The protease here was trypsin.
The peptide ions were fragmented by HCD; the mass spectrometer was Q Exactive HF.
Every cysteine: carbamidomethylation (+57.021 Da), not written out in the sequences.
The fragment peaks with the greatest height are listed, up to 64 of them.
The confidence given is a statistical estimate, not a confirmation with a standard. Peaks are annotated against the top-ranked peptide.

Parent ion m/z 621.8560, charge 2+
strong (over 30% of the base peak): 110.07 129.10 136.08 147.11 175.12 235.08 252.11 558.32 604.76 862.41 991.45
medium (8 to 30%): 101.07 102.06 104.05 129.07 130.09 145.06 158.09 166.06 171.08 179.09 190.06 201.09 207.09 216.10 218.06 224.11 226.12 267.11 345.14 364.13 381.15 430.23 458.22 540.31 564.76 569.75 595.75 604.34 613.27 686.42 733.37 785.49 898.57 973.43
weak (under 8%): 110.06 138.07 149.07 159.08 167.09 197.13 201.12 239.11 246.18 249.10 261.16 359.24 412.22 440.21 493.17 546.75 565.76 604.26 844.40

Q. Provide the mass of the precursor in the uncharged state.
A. 1241.697 Da, found by subtracting 1.00728 from the m/z and multiplying the difference by 2.

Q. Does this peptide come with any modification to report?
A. No.

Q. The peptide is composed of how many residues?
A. Number of residues: 13.

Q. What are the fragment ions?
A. 102.06 (imm E) | 129.10 (y1-H2O) | 130.09 (y1-NH3) | 145.06 (b2) | 147.11 (y1) | 216.10 (b3) | 246.18 (y2) | 345.14 (b4) | 430.23 (a5) | 440.21 (b5-H2O) | 458.22 (b5) | 540.31 (y6-H2O) | 558.32 (y6) | 686.42 (y7) | 785.49 (y8) | 898.57 (y9)

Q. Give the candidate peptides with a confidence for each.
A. SGAELVKPGASVK
Reliability: 99%

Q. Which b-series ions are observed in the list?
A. b2, b3, b4 and b5.

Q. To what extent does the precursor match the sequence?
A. From the calculated m/z, 621.8563, an error of -0.4 ppm follows.

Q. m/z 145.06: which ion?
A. m/z 145.06 is identified as b2, representing the first 2 residues (SG), charge 1+.

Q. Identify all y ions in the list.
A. y1, y2, y6, y7, y8 and y9.